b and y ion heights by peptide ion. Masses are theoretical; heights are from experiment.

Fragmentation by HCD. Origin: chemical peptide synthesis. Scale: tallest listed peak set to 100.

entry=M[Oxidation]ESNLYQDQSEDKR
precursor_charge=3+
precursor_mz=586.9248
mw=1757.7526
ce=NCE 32
Ion m/z | rel. int. % | Annotation
:-: | :-: | :-:
152.11 | 4 | y2^2
175.12 | 24 | y1
274.15 | 1 | y4^2
277.09 | 36 | b2
303.21 | 100 | y2
317.66 | 9 | y5^2
364.12 | 9 | b3
381.69 | 14 | y6^2
418.24 | 13 | y3
439.20 | 19 | y7^2
478.16 | 14 | b4
503.23 | 31 | y8^2
547.28 | 14 | y4
584.77 | 72 | y9^2
591.24 | 48 | b5
634.32 | 61 | y5
641.31 | 27 | y10^2
698.33 | 24 | y11^2
741.84 | 67 | y12^2
754.31 | 8 | b6
762.37 | 36 | y6
806.37 | 13 | y13^2
877.40 | 73 | y7
882.37 | 1 | b7
997.39 | 2 | b8
1005.46 | 40 | y8
1168.52 | 22 | y9
1281.61 | 2 | y10

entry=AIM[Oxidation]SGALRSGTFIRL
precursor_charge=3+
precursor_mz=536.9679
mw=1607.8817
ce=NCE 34
Ion m/z | rel. int. % | Annotation
:-: | :-: | :-:
185.13 | 22 | b2
288.20 | 2 | y2
332.16 | 6 | b3
401.29 | 3 | y3
475.28 | 3 | y8^2
531.82 | 7 | y9^2
548.36 | 3 | y4
567.34 | 6 | y10^2
595.85 | 30 | y11^2
639.37 | 100 | y12^2
649.40 | 1 | y5
706.42 | 3 | y6
712.89 | 84 | y13^2
769.43 | 2 | y14^2
793.46 | 6 | y7

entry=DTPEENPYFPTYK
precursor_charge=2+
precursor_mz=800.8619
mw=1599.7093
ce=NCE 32
Ion m/z | rel. int. % | Annotation
:-: | :-: | :-:
147.11 | 8 | y1
217.08 | 7 | b2
310.18 | 17 | y2
411.22 | 7 | y3
443.18 | 3 | b4
458.23 | 4 | y7^2
508.28 | 100 | y4
572.22 | 2 | b5
655.34 | 27 | y5
686.26 | 2 | b6
692.82 | 35 | y11^2
818.41 | 7 | y6
915.46 | 75 | y7
1029.50 | 25 | y8
1093.45 | 1 | b9
1158.55 | 25 | y9
1287.59 | 13 | y10
1384.64 | 11 | y11

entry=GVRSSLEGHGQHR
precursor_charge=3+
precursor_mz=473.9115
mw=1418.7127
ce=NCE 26
Ion m/z | rel. int. % | Annotation
:-: | :-: | :-:
175.12 | 38 | y1
312.18 | 5 | y2
317.66 | 49 | y5^2
346.17 | 100 | y6^2
410.69 | 7 | y7^2
440.24 | 6 | y3
462.24 | 69 | b9^2
490.75 | 18 | b10^2
497.26 | 89 | y4
554.27 | 4 | y10^2
554.78 | 27 | b11^2
600.35 | 14 | b6
623.31 | 34 | b12^2
632.32 | 6 | y11^2
634.32 | 5 | y5
691.34 | 14 | y6
729.39 | 61 | b7
786.41 | 49 | b8
820.38 | 4 | y7